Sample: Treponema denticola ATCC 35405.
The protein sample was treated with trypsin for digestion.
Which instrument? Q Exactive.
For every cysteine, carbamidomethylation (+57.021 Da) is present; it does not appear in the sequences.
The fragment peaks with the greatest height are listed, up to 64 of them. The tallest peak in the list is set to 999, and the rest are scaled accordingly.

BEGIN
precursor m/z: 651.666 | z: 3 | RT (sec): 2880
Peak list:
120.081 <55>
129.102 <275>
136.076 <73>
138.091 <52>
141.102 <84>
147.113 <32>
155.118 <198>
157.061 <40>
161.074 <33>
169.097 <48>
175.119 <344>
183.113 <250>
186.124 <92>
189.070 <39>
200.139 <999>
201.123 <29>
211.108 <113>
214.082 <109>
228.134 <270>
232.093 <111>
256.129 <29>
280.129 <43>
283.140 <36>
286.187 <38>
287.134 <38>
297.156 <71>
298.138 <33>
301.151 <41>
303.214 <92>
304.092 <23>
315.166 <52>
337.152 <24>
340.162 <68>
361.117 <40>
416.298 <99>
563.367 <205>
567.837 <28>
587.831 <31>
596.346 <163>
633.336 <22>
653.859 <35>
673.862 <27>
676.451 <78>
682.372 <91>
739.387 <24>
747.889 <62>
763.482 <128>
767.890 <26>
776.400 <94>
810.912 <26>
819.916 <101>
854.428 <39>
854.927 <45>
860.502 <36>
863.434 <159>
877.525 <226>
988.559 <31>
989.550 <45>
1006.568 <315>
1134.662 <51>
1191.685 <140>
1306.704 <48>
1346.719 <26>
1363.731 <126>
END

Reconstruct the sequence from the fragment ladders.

The neutral mass of the precursor (m/z 651.666, 3+) is 1951.976 Da.

Take water plus a proton (19.018) as the start and read the y series from the C-terminus:
y1 175.119: +156.101 = R
y2 303.214: +128.095 = K
y3 416.298: +113.084 = L/I
y4 563.367: +147.069 = F
y5 676.451: +113.084 = L/I
y6 763.482: +87.031 = S
y7 877.525: +114.043 = N
y8 1006.568: +129.043 = E
y9 1134.662: +128.094 = K
y10 1191.685: +57.023 = G
y11 1306.704: +115.019 = D
y12 1363.731: +57.027 = G
Subtracting the last y ion from MH+: 589.25 = a gap, not read here

Reading the b ions from the N-terminus, with a proton (1.007) as the start:
b2 228.134: +227.127 = a gap consistent with A + R, or L/I + N, or Q + V
b3 315.166: +87.032 = S

Across the two ladders, b 315.166 to the complement of y 1363.731: 275.09 = a gap consistent with M(+15.99) + Q

What the steps support is [gap 227.127]S[gap 275.09]GDGKENSLFLKR; they leave the rest open. Any L could be I.

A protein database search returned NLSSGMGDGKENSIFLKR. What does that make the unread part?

Gap 227.127 -> NL (227.127)
Gap 275.09 -> SGM (275.094)
Peptide mass: 1951.979 Da (calculated).

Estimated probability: 99%
Assigned peaks: 120.08 = imm. F; 161.07 = int. GM-28; 175.12 = y(1); 183.11 = int. LS-18; 186.12 = int. GK; 189.07 = int. GM; 200.14 = a(2); 201.12 = int. LS; 211.11 = b(2)-17; 214.08 = int. SSG-18; 228.13 = b(2); 232.09 = int. SSG; 286.19 = y(2)-17; 297.16 = b(3)-18; 298.14 = b(3)-17; 301.15 = int. DGK; 303.21 = y(2); 315.17 = b(3); 361.12 = int. GMGD; 416.30 = y(3); 563.37 = y(4); 567.84 = y(9)^2; 587.83 = y(10)-17^2; 596.35 = y(10)^2; 653.86 = y(11)^2; 673.86 = y(12)-17^2; 676.45 = y(5); 682.37 = y(12)^2; 747.89 = y(13)^2; 763.48 = y(6); 767.89 = y(14)-17^2; 776.40 = y(14)^2; 810.91 = y(15)-18^2; 819.92 = y(15)^2; 854.43 = y(16)-18^2; 854.93 = y(16)-17^2; 860.50 = y(7)-17; 863.43 = y(16)^2; 877.53 = y(7); 988.56 = y(8)-18; 989.55 = y(8)-17; 1006.57 = y(8); 1134.66 = y(9); 1191.69 = y(10); 1306.70 = y(11); 1363.73 = y(12)